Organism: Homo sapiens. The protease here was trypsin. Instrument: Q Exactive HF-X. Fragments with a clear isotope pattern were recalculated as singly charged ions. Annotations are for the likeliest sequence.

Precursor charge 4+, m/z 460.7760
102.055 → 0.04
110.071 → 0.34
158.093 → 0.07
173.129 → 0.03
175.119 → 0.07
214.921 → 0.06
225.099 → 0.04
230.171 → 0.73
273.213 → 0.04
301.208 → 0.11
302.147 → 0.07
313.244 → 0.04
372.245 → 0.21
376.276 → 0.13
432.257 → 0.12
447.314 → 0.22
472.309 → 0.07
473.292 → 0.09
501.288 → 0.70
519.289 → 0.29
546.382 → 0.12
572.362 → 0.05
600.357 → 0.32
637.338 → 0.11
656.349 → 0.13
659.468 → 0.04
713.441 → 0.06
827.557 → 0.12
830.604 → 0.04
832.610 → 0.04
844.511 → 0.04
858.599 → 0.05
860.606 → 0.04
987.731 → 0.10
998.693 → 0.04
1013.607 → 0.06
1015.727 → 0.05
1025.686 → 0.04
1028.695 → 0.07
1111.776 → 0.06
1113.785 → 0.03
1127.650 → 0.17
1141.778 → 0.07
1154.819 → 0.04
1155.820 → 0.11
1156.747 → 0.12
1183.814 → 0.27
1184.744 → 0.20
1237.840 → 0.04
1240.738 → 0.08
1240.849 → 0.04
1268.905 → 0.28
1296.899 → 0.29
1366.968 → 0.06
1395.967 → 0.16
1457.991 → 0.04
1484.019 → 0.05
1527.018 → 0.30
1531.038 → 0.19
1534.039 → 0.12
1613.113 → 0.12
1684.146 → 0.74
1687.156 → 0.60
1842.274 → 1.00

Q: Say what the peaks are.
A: 175.119 y1 +R; 432.257 y4 +LSG; 519.289 y5 +S; 656.349 y6 +H; 1013.607 y7 +K(+229.16); 1127.650 y8 +N; 1240.738 y9 +L; 301.208 b1 +(+229.16)-A; 372.245 b2 +A; 501.288 b3 +E; 600.357 b4 +V; 713.441 b5 +L; 1184.744 b7 +NK(+229.16); 158.093 y1-NH3; 302.147 y3-NH3; 273.213 a1; 473.292 a3; 572.362 a4; 1156.747 a7; 102.055 immonium E; 110.071 immonium H; 230.171 tag ion

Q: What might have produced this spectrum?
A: (+229.16)-AAEVLNK(+229.16)HSLSGR 0.99